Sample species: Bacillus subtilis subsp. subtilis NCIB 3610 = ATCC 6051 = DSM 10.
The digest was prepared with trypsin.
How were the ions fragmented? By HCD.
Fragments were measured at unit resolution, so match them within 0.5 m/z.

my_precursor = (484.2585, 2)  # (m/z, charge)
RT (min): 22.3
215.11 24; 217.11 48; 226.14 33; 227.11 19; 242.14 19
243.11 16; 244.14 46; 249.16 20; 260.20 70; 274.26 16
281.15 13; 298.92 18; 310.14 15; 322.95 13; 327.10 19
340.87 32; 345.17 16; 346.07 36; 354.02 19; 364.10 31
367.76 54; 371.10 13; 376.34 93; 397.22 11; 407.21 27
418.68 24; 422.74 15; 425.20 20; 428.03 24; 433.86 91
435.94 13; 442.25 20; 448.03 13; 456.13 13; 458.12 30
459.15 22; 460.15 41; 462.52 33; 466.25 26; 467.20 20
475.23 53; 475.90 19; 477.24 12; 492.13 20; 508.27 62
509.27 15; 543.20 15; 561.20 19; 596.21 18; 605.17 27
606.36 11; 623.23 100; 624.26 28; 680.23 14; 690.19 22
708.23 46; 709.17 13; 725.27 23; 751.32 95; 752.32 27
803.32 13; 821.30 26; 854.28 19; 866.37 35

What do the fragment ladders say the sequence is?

The neutral mass is 966.502 Da for the 2+ precursor at m/z 484.2585.

Reading from the C-terminal end, the y series starts at water plus a proton (19.018):
y2 260.20: +241.18 = a gap, perhaps K/Q + L/I
y3 407.21: +147.01 = F
y4 508.27: +101.06 = T
y5 623.23: +114.96 = D
y6 751.32: +128.09 = K/Q
y7 866.37: +115.05 = D
What remains between the final y ion and the whole peptide (MH+)? 101.14 = T

Reading the b ions from the N-terminus, with a proton (1.007) as the start:
b2 217.11: +216.10 = a gap, perhaps D + T, or E + S
b3 345.17: +128.06 = K/Q
b4 460.15: +114.98 = D
b5 561.20: +101.05 = T
b6 708.23: +147.03 = F
b7 821.30: +113.07 = L/I
Subtracting water and the last b ion from MH+: 128.20 = K/Q

The matching peptide is TDKDTFLK; 966.502 Da is its calculated mass. Caveat: nothing in these steps tells L from I or K from Q.

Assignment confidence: 0.99
Peak identities: 217.11 = b2, 242.14 = y2-18, 260.20 = y2, 327.10 = b3-18, 345.17 = b3, 376.34 = y6(2+), 407.21 = y3, 433.86 = y7(2+), 460.15 = b4, 475.23 = p-18(2+), 508.27 = y4, 509.27 = y4 13C, 543.20 = b5-18, 561.20 = b5, 623.23 = y5, 624.26 = y5 13C, 690.19 = b6-18, 708.23 = b6, 709.17 = b6 13C, 751.32 = y6, 752.32 = y6 13C, 803.32 = b7-18, 821.30 = b7, 866.37 = y7